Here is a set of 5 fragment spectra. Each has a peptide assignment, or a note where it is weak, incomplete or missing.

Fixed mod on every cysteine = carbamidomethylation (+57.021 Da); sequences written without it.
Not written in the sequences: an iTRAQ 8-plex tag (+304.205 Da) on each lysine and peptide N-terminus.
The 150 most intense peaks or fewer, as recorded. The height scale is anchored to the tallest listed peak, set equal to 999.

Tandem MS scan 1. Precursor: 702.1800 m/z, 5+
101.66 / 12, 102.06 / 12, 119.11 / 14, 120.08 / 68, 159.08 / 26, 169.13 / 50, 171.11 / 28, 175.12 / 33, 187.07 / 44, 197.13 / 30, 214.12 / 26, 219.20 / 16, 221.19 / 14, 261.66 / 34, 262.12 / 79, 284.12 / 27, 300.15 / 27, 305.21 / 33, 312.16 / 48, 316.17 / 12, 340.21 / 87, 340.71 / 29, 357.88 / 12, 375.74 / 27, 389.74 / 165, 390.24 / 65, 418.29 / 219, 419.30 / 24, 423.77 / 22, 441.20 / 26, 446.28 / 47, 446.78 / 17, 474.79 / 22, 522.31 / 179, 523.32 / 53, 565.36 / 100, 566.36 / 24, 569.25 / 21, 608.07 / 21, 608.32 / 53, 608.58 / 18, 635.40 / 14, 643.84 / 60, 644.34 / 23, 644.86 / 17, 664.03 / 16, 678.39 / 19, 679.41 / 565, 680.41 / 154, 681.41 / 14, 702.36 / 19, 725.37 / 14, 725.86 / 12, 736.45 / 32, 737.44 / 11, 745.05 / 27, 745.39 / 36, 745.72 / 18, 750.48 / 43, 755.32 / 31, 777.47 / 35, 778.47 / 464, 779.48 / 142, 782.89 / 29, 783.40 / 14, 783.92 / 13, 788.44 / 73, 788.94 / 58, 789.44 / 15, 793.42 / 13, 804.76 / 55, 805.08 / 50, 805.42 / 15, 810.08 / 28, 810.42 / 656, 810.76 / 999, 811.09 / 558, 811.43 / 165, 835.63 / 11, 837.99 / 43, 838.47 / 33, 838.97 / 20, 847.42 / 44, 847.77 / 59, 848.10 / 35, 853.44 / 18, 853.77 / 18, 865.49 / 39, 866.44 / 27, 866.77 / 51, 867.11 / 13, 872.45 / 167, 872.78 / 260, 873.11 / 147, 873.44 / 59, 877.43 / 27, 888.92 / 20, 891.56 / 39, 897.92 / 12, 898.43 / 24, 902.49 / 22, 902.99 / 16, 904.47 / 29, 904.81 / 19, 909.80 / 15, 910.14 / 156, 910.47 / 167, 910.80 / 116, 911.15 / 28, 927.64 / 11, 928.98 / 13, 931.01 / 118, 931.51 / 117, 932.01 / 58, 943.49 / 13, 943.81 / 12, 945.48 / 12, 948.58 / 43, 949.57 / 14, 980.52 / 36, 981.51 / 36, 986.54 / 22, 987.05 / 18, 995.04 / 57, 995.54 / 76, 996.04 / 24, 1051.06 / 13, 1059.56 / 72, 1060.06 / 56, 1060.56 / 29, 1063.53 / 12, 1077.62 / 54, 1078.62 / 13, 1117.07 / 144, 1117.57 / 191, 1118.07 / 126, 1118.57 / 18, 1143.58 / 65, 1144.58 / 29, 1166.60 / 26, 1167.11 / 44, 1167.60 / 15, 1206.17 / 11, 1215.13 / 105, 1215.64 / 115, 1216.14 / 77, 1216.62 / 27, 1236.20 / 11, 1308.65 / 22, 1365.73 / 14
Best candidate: IFNVIGEPVDEQGEVKYDETLPIHR isolated at M+1
Assignment confidence: 0.99
PTMs: only the fixed ones
Formula: C144[13C]14H249N39[15N]2O48
Monoisotopic mass: 3504.8714 Da
Intensity explained: 81%
Species: Phaeodactylum tricornutum
Order not fixed by the main ion series: E14-V15, P22-H24
Interpreted peaks:
102.06: E immonium
119.11: tag reporter
159.08: internal-GE-CO
169.13: internal-PV-CO
171.11: internal-IG
175.12: y1
187.07: internal-GE
197.13: internal-PV
214.12: internal-NV
261.66: y4^2+
262.12: internal-FN
284.12: internal-GEP
300.15: internal-IGE
305.21: cleaved tag
312.16: internal-PVD
418.29: b1
419.30: b1 M+1
441.20: internal-EPVD
522.31: y4
523.32: y4 M+1
565.36: b2
566.36: b2 M+1
569.25: internal-PVDEQ
635.40: y5
679.41: b3
680.41: b3 M+1
681.41: b3 M+2
736.45: y6
745.05: y16^3+
745.39: y16^3+ M+1
750.48: a4
778.47: b4
779.48: b4 M+1
788.44: y10^2+
788.94: y10^2+ M+1
789.44: y10^2+ M+2
810.42: y18^3+
810.76: y18^3+ M+1
811.09: y18^3+ M+2
811.43: y18^3+ M+3
853.44: y19^3+
853.77: y19^3+ M+1
865.49: y7
872.45: y20^3+
872.78: y20^3+ M+1
873.11: y20^3+ M+2
873.44: y20^3+ M+3
891.56: b5
902.49: y12^2+
902.99: y12^2+ M+1
910.14: y21^3+
910.47: y21^3+ M+1
910.80: y21^3+ M+2
911.15: y21^3+ M+3
931.01: y13^2+
931.51: y13^2+ M+1
932.01: y13^2+ M+2
948.58: b6
980.52: y8
995.04: y14^2+
995.54: y14^2+ M+1
996.04: y14^2+ M+2
1051.06: y15-NH3^2+
1059.56: y15^2+
1060.06: y15^2+ M+1
1060.56: y15^2+ M+2
1077.62: b7
1078.62: b7 M+1
1117.07: y16^2+
1117.57: y16^2+ M+1
1118.07: y16^2+ M+2
1118.57: y16^2+ M+3
1143.58: y9
1144.58: y9 M+1
1166.60: y17^2+
1167.11: y17^2+ M+1
1167.60: y17^2+ M+2
1215.13: y18^2+
1215.64: y18^2+ M+1
1216.14: y18^2+ M+2

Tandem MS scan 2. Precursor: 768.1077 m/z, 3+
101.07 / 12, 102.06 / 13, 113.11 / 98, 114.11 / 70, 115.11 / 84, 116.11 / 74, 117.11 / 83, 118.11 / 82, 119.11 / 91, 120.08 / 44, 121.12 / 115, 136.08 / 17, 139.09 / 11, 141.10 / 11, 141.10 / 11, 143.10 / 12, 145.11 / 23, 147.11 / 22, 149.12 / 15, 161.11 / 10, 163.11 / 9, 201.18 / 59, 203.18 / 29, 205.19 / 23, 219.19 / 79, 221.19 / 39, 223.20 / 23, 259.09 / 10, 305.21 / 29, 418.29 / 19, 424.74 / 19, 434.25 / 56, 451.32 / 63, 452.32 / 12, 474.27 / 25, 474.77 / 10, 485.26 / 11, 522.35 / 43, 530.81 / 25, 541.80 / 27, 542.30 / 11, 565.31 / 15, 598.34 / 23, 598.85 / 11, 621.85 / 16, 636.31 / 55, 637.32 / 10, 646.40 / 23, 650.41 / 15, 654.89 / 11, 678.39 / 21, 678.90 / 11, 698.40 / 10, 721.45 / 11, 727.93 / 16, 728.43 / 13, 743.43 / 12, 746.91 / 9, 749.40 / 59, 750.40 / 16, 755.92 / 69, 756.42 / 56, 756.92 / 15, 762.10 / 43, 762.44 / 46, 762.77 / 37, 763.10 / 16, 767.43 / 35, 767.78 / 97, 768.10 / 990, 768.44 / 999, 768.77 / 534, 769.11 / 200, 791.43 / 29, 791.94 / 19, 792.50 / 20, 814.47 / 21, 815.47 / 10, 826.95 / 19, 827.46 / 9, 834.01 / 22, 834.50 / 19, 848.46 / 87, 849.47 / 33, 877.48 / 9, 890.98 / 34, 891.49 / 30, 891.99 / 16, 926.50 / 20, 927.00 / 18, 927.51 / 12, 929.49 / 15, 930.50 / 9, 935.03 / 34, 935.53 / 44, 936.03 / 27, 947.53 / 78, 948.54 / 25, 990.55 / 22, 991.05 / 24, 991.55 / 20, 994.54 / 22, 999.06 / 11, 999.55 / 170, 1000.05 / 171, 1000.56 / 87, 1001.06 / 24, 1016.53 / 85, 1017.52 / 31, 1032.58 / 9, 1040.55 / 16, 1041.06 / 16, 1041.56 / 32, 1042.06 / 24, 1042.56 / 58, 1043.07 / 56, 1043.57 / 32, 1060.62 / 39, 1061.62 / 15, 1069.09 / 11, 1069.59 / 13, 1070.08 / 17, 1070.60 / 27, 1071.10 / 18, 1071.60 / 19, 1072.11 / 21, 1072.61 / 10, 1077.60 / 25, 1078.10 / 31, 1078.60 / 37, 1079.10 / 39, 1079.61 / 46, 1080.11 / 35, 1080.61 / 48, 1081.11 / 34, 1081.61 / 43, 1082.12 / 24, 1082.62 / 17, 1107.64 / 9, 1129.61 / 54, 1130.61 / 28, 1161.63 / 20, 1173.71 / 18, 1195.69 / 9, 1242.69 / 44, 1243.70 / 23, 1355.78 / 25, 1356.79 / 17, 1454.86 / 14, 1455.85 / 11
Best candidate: unknown

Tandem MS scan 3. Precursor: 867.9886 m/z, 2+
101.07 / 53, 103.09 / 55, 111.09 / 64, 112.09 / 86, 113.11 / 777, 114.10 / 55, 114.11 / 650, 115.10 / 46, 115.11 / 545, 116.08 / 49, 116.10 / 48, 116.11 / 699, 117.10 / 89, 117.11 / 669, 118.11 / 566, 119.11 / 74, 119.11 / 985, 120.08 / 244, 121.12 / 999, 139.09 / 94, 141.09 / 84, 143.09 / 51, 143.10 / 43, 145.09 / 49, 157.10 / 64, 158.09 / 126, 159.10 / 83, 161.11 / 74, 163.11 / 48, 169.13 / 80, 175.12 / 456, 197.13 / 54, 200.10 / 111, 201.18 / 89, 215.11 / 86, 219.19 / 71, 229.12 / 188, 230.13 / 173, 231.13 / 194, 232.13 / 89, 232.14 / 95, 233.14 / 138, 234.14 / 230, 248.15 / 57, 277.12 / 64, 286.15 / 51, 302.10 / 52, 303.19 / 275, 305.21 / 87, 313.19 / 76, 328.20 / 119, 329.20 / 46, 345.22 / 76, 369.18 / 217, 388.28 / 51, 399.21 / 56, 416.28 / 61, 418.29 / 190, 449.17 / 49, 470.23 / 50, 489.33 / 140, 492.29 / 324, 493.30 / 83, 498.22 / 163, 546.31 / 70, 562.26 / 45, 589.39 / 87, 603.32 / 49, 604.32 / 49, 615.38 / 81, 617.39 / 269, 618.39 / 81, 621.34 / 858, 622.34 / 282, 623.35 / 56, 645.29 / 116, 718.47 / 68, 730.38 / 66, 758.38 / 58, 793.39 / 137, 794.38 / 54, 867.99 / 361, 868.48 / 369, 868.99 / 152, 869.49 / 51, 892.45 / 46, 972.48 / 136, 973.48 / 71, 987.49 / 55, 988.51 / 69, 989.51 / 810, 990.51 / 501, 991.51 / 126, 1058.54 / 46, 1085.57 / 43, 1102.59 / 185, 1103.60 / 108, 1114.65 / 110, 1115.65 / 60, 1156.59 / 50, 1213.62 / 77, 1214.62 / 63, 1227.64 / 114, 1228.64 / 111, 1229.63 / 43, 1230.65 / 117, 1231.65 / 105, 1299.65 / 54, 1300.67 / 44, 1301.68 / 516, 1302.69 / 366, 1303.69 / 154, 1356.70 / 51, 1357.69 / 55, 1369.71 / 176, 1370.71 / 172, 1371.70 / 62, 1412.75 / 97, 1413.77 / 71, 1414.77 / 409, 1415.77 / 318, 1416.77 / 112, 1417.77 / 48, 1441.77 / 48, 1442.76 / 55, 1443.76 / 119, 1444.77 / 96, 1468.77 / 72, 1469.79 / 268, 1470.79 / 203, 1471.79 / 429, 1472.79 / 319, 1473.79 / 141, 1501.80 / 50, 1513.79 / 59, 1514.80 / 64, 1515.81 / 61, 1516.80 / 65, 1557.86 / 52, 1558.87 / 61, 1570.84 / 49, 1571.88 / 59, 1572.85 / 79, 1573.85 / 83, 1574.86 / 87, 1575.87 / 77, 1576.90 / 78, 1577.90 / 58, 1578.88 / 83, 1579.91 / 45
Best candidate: not identified

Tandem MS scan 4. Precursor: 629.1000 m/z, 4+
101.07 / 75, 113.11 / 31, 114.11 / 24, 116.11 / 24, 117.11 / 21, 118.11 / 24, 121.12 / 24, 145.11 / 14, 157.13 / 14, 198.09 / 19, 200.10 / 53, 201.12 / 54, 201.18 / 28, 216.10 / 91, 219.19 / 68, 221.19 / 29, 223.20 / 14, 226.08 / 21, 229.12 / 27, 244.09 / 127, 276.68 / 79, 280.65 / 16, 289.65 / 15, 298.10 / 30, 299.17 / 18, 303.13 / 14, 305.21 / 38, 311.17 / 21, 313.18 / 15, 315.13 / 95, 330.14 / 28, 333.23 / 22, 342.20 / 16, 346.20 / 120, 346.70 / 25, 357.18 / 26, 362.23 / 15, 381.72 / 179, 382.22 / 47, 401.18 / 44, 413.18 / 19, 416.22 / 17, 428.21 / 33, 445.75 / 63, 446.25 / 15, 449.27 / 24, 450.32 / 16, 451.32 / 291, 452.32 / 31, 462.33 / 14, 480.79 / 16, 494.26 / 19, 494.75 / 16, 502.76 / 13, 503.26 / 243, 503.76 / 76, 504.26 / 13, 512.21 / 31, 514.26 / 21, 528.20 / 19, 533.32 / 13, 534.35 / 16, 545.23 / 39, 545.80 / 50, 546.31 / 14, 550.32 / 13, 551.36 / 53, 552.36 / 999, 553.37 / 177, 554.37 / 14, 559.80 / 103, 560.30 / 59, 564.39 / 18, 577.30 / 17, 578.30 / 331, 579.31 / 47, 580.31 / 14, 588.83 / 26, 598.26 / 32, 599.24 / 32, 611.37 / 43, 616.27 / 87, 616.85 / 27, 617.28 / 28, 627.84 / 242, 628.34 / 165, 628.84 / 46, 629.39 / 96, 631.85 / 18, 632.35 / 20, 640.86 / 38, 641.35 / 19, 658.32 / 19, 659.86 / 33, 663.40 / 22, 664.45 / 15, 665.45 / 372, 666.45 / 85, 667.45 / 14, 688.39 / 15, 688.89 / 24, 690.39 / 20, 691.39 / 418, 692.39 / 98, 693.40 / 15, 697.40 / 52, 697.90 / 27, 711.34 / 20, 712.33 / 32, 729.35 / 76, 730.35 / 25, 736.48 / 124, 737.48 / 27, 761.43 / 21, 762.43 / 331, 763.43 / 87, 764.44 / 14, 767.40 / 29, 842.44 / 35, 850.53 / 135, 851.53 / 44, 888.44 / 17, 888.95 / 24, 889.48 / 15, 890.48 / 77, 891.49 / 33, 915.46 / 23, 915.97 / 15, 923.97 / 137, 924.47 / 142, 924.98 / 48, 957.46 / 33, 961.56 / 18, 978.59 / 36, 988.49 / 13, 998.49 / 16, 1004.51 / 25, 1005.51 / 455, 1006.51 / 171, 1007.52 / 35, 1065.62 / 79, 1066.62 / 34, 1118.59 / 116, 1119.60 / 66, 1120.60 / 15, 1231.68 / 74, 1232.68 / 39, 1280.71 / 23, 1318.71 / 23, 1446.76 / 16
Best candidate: GSELAQDILSQSQNAITK isolated at M+2
Assignment confidence: 0.99
PTMs: only the fixed ones
Formula: C93[13C]14H183N29[15N]2O37
Monoisotopic mass: 2510.3802 Da
Intensity explained: 66%
Species: Phaeodactylum tricornutum
Order not fixed by the main ion series: none
Interpreted peaks:
101.07: Q immonium
113.11: tag reporter
114.11: tag reporter
116.11: tag reporter
117.11: tag reporter
118.11: tag reporter
121.12: tag reporter
198.09: internal-SQ-H2O
200.10: internal-AQ
201.12: internal-LS
216.10: internal-SQ
229.12: internal-DI
244.09: internal-QD
276.68: y2^2+
299.17: internal-NAI
303.13: internal-SQS
305.21: cleaved tag
313.18: internal-LAQ
315.13: internal-AQD
330.14: internal-SQN
333.23: y3^2+
342.20: internal-DIL
357.18: internal-QDI
362.23: b1
401.18: internal-SQNA
428.21: internal-LAQD
449.27: b2
451.32: y1
452.32: y1 M+1
480.79: y6-H2O^2+
533.32: y7^2+
534.35: y2-H2O
550.32: a3
552.36: y2
553.37: y2 M+1
554.37: y2 M+2
578.30: b3
579.31: b3 M+1
580.31: b3 M+2
588.83: y8-NH3^2+
631.85: y9-H2O^2+
632.35: y9-NH3^2+
640.86: y9^2+
663.40: a4
665.45: y3
666.45: y3 M+1
667.45: y3 M+2
688.39: y10-H2O^2+
688.89: y10-NH3^2+
691.39: b4
692.39: b4 M+1
693.40: b4 M+2
697.40: y10^2+
697.90: y10^2+ M+1
736.48: y4
737.48: y4 M+1
762.43: b5
763.43: b5 M+1
764.44: b5 M+2
850.53: y5
851.53: y5 M+1
890.48: b6
891.49: b6 M+1
961.56: y6-NH3
978.59: y6
988.49: b7-NH3
1005.51: b7
1006.51: b7 M+1
1007.52: b7 M+2
1065.62: y7
1066.62: y7 M+1
1118.59: b8
1119.60: b8 M+1
1120.60: b8 M+2
1231.68: b9
1232.68: b9 M+1
1280.71: y9
1318.71: b10
1446.76: b11

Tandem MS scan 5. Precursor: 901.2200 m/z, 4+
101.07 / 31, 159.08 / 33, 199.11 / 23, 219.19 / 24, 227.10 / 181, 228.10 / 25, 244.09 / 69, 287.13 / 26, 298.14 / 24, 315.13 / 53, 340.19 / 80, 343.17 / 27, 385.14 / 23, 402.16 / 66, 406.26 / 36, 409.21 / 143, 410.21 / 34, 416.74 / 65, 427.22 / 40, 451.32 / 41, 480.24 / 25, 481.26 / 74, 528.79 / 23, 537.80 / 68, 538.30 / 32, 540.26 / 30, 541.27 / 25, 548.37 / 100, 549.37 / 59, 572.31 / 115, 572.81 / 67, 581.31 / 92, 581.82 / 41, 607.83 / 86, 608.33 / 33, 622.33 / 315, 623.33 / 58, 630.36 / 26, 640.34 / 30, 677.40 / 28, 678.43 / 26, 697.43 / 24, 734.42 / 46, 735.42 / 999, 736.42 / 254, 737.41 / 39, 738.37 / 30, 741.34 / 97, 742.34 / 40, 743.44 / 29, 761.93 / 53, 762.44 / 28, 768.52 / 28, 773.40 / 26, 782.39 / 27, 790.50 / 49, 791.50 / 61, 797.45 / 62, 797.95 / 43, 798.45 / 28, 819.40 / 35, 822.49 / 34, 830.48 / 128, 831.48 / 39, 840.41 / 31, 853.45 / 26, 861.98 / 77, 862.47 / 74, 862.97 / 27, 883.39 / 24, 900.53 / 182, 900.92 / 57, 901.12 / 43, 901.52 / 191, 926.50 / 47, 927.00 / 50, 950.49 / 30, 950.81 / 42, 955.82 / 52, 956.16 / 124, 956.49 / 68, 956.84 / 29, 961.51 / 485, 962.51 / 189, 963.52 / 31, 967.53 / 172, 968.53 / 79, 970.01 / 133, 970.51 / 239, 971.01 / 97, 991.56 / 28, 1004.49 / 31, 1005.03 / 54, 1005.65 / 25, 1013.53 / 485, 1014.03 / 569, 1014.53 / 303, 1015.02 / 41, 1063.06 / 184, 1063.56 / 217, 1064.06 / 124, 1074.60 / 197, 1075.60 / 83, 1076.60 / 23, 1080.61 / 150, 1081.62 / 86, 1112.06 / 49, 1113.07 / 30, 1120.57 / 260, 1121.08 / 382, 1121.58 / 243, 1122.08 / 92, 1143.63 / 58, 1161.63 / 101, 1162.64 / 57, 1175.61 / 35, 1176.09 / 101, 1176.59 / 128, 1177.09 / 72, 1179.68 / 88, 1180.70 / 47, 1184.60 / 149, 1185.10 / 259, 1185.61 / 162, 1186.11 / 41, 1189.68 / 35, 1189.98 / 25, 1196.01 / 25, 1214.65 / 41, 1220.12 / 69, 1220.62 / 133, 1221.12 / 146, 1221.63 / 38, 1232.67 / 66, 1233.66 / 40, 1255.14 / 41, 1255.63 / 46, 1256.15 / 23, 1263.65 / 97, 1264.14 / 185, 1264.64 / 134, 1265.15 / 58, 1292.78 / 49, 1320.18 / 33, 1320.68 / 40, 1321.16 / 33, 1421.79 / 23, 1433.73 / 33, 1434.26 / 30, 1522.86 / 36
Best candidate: TTDIPELSAQDVSSEEATELVIHSLLENVR isolated at M+2
Assignment confidence: 0.98
PTMs: only the fixed ones
Formula: C147[13C]7H255N40[15N]O57
Monoisotopic mass: 3598.8521 Da
Intensity explained: 75%
Species: Phaeodactylum tricornutum
Order not fixed by the main ion series: T2-D3, P5-E6, L26-R30
Interpreted peaks:
101.07: Q immonium
159.08: internal-SA
199.11: internal-PE-CO
227.10: internal-PE
228.10: internal-PE M+1
244.09: internal-QD
287.13: internal-SAQ
315.13: internal-AQD
340.19: internal-IPE
402.16: internal-SAQD
406.26: b1
427.22: internal-TDIP
622.33: b3
623.33: b3 M+1
630.36: y5
735.42: b4
736.42: b4 M+1
743.44: y6
761.93: y13^2+
797.45: y14^2+
797.95: y14^2+ M+1
798.45: y14^2+ M+2
830.48: y7
831.48: y7 M+1
853.45: y15-NH3^2+
861.98: y15^2+
862.47: y15^2+ M+1
862.97: y15^2+ M+2
926.50: y16^2+
927.00: y16^2+ M+1
950.49: y8-NH3
955.82: y26^3+
956.16: y26^3+ M+1
956.49: y26^3+ M+2
961.51: b6
962.51: b6 M+1
967.53: y8
968.53: y8 M+1
970.01: y17^2+
970.51: y17^2+ M+1
971.01: y17^2+ M+2
1013.53: y18^2+
1014.03: y18^2+ M+1
1014.53: y18^2+ M+2
1063.06: y19^2+
1063.56: y19^2+ M+1
1064.06: y19^2+ M+2
1074.60: b7
1075.60: b7 M+1
1076.60: b7 M+2
1080.61: y9
1081.62: y9 M+1
1112.06: y20-NH3^2+
1120.57: y20^2+
1121.08: y20^2+ M+1
1121.58: y20^2+ M+2
1122.08: y20^2+ M+3
1143.63: b8-H2O
1161.63: b8
1162.64: b8 M+1
1175.61: y21-H2O^2+
1176.09: y21-NH3^2+
1176.59: y21-NH3^2+ M+1
1177.09: y21-NH3^2+ M+2
1179.68: y10
1184.60: y21^2+
1185.10: y21^2+ M+1
1185.61: y21^2+ M+2
1186.11: y21^2+ M+3
1214.65: b9-H2O
1220.12: y22^2+
1220.62: y22^2+ M+1
1221.12: y22^2+ M+2
1221.63: y22^2+ M+3
1232.67: b9
1255.14: y23-NH3^2+
1263.65: y23^2+
1292.78: y11
1320.18: y24^2+
1320.68: y24^2+ M+1
1421.79: y12
1522.86: y13

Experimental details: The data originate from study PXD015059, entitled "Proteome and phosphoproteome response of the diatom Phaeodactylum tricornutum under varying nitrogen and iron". The sample originates from Phaeodactylum tricornutum. Trypsin digestion, iTRAQ 8-plex labelling, fractionation, IMAC phosphopeptide enrichment for phospho runs, LC-MS/MS on LTQ Orbitrap Velos or Velos Pro. Digestion of the proteins employed trypsin. Acquired on LTQ Orbitrap Velos.